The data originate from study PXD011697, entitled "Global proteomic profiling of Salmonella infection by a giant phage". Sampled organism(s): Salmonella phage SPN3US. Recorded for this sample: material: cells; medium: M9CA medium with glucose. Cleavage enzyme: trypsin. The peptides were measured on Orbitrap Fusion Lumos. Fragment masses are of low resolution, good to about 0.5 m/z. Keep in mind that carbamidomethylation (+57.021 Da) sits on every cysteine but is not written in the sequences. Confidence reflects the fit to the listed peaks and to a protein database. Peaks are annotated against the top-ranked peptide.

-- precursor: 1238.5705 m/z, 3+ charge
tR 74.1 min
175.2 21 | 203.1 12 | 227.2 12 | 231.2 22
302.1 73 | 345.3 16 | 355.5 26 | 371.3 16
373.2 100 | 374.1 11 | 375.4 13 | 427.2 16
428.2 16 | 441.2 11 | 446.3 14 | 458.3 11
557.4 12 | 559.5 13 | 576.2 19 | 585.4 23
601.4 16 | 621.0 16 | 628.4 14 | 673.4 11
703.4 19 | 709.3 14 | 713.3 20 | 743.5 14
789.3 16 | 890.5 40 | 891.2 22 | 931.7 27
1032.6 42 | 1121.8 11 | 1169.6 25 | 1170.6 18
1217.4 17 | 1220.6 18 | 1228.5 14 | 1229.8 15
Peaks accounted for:
| m/z | ion |
|---|---|
| 175.2 | y1 |
| 203.1 | a2 |
| 231.2 | b2 |
| 302.1 | b3 |
| 345.3 | a4 |
| 373.2 | b4 |
| 374.1 | b4 isotope |
| 375.4 | y3 |
| 458.3 | a5 |
| 585.4 | y10++ |
| 601.4 | b6 |
| 621.0 | y11++ |
| 703.4 | y6 |
| 743.5 | b8 |
| 890.5 | y16++ |
| 1032.6 | y9 |
| 1121.8 | y20++ |
| 1169.6 | y10 |
| 1170.6 | y10 isotope |
| 1228.5 | b12 or b23-H2O++ |
Sequence: TEAAIDAADEKIEN(+0.98)GEEM(+15.99)PEEAIAHTEVAQESIR, 40%
Measured neutral mass: 3712.690 Da